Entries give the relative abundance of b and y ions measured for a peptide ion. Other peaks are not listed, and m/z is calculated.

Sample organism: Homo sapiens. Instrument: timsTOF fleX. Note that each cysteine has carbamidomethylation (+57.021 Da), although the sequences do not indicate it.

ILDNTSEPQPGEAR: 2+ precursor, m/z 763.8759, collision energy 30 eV
342.202	631 = b(3)
432.220	549 = y(4)
456.245	514 = b(4)
529.273	1000 = y(5)
557.293	694 = b(5)
644.325	522 = b(6)
657.331	450 = y(6)
754.384	577 = y(7)
773.368	450 = b(7)
870.420	351 = b(8)
883.427	595 = y(8)
970.459	559 = y(9)
998.479	721 = b(9)
1071.506	622 = y(10)
1152.553	559 = b(11)
1185.549	793 = y(11)
1281.596	423 = b(12)
1300.576	297 = y(12)

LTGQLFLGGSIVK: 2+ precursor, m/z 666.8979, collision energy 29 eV
359.265	259 = y(3)
400.219	354 = b(4)
503.319	270 = y(5)
513.303	534 = b(5)
560.340	775 = y(6)
660.372	697 = b(6)
673.424	798 = y(7)
773.456	461 = b(7)
820.493	1000 = y(8)
830.477	253 = b(8)
887.499	298 = b(9)
933.577	500 = y(9)
974.531	275 = b(10)
1061.635	56 = y(10)
1087.615	247 = b(11)
1118.657	332 = y(11)
1186.683	354 = b(12)
1219.704	253 = y(12)

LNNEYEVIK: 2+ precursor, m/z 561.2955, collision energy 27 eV
488.308	690 = y(4)
651.371	460 = y(5)
780.414	570 = y(6)
894.457	1000 = y(7)
1008.500	430 = y(8)

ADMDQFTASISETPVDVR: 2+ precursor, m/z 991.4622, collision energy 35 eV
274.187	782 = y(2)
389.214	631 = y(3)
585.336	421 = y(5)
686.383	496 = y(6)
708.266	526 = b(6)
815.426	1000 = y(7)
880.351	579 = b(8)
902.458	293 = y(8)
1080.467	353 = b(10)
1102.574	384 = y(10)
1167.499	286 = b(11)
1296.541	376 = b(12)
1397.589	511 = b(13)

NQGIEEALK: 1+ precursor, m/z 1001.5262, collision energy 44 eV
300.130	1000 = b(3)
460.277	441 = y(4)
542.257	532 = b(5)
589.319	369 = y(5)
671.299	712 = b(6)
742.337	648 = b(7)
759.425	541 = y(7)
855.421	595 = b(8)

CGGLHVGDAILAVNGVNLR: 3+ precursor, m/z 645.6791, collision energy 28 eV
288.203	798 = y(2)
434.193	765 = b(9)^2+
478.288	874 = y(9)^2+
490.735	597 = b(10)^2+
501.314	622 = y(4)
525.224	319 = b(5)
534.830	571 = y(10)^2+
547.277	723 = b(11)^2+
558.336	756 = y(5)
570.348	630 = y(11)^2+
582.795	655 = b(12)^2+
632.329	437 = b(13)^2+
672.379	1000 = y(6)
771.447	260 = y(7)
796.341	471 = b(8)
842.484	891 = y(8)
867.378	588 = b(9)
955.568	395 = y(9)
980.462	622 = b(10)
1093.546	319 = b(11)
1164.583	462 = b(12)

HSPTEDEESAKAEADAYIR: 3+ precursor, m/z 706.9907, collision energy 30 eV
522.303	1000 = y(4)
597.809	463 = y(11)^2+
637.330	719 = y(5)
662.331	744 = y(12)^2+
667.268	298 = b(6)
706.302	909 = b(13)^2+
708.367	421 = y(6)
726.852	636 = y(13)^2+
799.334	827 = b(15)^2+
837.410	455 = y(7)
908.447	99 = y(8)
925.353	190 = b(8)
947.937	521 = y(17)^2+
991.453	446 = y(18)^2+
1012.385	719 = b(9)
1083.422	174 = b(10)
1107.579	314 = y(10)
1194.611	430 = y(11)

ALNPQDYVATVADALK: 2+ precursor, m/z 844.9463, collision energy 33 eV
299.171	881 = b(3)
446.261	737 = y(4)
616.366	631 = y(6)
639.310	579 = b(6)
788.451	526 = y(8)
802.373	316 = b(7)
887.520	1000 = y(9)
901.441	158 = b(8)
1172.595	816 = b(11)